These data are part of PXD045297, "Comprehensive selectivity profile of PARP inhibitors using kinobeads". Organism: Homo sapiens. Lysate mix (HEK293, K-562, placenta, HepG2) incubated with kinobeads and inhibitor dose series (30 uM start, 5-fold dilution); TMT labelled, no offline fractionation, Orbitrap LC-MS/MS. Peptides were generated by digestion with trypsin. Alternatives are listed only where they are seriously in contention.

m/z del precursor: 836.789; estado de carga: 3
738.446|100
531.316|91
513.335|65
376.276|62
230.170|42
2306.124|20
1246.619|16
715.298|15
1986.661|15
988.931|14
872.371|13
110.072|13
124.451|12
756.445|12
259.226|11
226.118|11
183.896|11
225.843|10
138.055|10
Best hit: [Acetyl]-MK[TMT6plex]PGATGESDLAEVLPQHK[TMT6plex]
Confidence: 60%
Other contenders: something else, probability 40%
Fragment annotation: [(376.276, "y1"), (513.335, "y2"), (738.446, "y4"), (531.316, "b2"), (226.118, "int. PQ"), (110.072, "immonium H"), (230.170, "whole tag")]